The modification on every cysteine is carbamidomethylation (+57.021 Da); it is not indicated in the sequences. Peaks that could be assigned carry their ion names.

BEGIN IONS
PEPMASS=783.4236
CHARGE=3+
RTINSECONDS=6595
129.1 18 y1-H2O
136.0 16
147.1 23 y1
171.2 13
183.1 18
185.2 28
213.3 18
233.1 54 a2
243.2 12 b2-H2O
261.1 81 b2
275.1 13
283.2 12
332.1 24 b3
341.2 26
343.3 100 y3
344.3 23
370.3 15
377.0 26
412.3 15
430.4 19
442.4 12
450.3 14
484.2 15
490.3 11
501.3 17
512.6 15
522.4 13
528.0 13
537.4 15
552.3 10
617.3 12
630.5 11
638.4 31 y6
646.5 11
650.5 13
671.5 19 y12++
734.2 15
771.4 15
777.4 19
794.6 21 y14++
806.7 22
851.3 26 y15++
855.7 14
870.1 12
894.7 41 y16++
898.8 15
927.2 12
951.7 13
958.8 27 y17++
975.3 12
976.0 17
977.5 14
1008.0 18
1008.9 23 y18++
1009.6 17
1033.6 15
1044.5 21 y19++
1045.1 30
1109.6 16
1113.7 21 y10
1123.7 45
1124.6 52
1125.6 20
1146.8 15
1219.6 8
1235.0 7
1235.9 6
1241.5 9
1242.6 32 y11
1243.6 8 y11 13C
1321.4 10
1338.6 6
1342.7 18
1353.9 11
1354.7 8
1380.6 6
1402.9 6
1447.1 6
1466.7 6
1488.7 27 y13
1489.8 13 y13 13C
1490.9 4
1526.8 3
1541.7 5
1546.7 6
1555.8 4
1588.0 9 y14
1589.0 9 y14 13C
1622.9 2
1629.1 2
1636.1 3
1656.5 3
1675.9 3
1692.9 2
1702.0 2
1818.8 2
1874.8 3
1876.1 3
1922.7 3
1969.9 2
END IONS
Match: MEATQSLVFVEFEKAPVVPVK (prob. 99%)
Mods: none
Calculated mass: 2347.2498 Da
Mass error: -0.3 ppm
Explained intensity: 39%
Backbone bonds with an ion: 13 of 20
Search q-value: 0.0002
Protein: Vitellogenin 2 (vtg2, Q1MTC4)
Residues: 256-276
Organism: Danio rerio
Neutral mass: 2347.249 Da
Residues the ladder does not order: M1-E2, F12-A15, P16-V18, P19-V20

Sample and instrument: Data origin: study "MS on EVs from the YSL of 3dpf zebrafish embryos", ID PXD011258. Material from Danio rerio was analysed. Sample conditions: material: extracellular vesicles. Proteins were proteolysed with trypsin. Peptides were fragmented with HCD and the spectra were recorded on LTQ Orbitrap. Fragment masses are of low resolution, good to about 0.5 m/z.